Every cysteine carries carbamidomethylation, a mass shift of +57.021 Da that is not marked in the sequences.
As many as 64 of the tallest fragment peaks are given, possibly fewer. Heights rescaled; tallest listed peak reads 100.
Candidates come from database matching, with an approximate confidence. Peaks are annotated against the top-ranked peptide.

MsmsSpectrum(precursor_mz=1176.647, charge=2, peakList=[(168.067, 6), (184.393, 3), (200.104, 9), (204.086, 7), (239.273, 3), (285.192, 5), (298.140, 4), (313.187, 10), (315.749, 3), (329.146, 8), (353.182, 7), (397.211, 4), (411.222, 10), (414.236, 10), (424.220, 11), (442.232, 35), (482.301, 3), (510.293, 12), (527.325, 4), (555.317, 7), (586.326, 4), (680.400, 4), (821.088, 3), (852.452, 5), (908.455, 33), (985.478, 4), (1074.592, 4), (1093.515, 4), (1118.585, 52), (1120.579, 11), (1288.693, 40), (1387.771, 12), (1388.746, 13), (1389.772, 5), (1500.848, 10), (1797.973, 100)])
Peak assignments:
m/z 908.455: y7
m/z 1118.585: y9 +PL
m/z 1288.693: y11 +GL
m/z 1387.771: y12 +V
m/z 1500.848: y13 +I
m/z 1797.973: y16 +PAE
m/z 200.104: b3 +GAA
m/z 313.187: b4 +I
m/z 442.232: b5 +E
m/z 555.317: b6 +I
m/z 852.452: b9 +PAE
m/z 424.220: b5-H2O
m/z 285.192: a4
m/z 414.236: a5
m/z 527.325: a6
m/z 298.140: int. PAE
m/z 411.222: int. EIPA
m/z 510.293: int. PAEIV
Rank 1: GAAIEIPAEIVGLPLPTFEWTK (0.90)
Monoisotopic mass: 2351.2777 Da
Share of listed intensity explained: 79%
Cleavages seen: 9 of 21
Protein match: Titin isoform X1 (ttn.1, A0AC58GHJ4)
Taxon: Danio rerio

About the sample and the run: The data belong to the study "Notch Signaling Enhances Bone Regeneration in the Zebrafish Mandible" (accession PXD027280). Organism: Danio rerio. Homogenized mandible tissue protein (200 µg) digested by FASP with LysC and trypsin, C18 desalted; nanoUPLC 180 min reversed-phase gradient on Q Exactive HF, positive ESI, Top15 data-dependent HCD. Conditions of this sample: material: regenerating mandible tissue. Proteolysis: trypsin. These spectra were measured on Q Exactive HF. Fragment peaks have been charge-reduced to 1+ wherever their charge could be determined.